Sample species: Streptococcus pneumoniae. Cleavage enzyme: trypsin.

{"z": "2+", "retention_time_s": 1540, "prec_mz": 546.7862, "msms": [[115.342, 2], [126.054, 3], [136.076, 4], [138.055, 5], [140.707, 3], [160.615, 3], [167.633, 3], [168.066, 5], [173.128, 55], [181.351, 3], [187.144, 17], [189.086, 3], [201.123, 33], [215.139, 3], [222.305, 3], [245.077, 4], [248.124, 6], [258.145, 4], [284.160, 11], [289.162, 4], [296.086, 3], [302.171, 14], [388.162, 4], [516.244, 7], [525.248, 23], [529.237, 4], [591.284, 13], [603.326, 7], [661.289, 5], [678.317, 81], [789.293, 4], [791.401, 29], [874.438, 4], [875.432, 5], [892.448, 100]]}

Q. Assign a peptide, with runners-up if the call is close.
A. TVTISSNTNR (99%)

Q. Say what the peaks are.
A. 173.128 = a(2), 187.144 = internal-TI-CO, 201.123 = b(2), 215.139 = internal-TI, 284.160 = b(3)-H2O, 289.162 = y(2), 302.171 = b(3), 591.284 = y(5), 661.289 = y(6)-NH3, 678.317 = y(6), 791.401 = y(7), 874.438 = y(8)-H2O, 892.448 = y(8)

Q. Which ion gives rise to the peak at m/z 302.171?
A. The ion b(3) gives the peak at m/z 302.171; it corresponds to the first 3 residues (TVT), charge 1+.